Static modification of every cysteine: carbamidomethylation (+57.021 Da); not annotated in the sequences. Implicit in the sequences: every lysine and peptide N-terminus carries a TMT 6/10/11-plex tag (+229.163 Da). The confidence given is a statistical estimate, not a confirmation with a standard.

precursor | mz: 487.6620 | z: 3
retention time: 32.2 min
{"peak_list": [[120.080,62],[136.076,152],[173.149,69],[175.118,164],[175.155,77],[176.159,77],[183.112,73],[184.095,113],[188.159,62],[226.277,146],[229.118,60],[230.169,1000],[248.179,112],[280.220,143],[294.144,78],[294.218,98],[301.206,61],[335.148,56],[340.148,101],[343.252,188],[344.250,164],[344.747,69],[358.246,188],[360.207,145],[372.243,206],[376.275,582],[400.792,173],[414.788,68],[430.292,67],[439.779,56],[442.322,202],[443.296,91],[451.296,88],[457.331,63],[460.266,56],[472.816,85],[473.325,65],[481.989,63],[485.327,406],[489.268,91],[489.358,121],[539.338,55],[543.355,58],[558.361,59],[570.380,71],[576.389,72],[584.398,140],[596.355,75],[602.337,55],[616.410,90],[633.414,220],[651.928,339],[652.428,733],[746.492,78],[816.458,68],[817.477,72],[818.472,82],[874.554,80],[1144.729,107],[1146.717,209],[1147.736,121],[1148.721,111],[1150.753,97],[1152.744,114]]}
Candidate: KQLGSLK
ID confidence: secure, 99%
Modified residues: only the fixed ones
Chemical formula: C58[13C]12H124N13[15N]3O16
Precursor mass error: -3.6 ppm
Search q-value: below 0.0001
Source protein: Surfeit locus protein 2 (SURF2, Q15527)
Order not fixed by the main ion series: none
Fragment ions:
376.275 y1
489.358 y2
576.389 y3
633.414 y4
746.492 y5
874.554 y6
294.218 b1 2+
358.246 b2 2+
414.788 b3 2+
443.296 b4 2+
543.355 b6 2+
481.989 parent-NH3 3+
230.169 tag ion

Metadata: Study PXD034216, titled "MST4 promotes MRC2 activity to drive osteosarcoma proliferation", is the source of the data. The sample originates from Homo sapiens. The sample: strain: SaOS-2; material: osteosarcoma cells; tmt mix: MST4 overexpression and empty vector control, three replicates each. Digestion protease: trypsin. Recorded with HCD fragmentation (instrument: Orbitrap Fusion).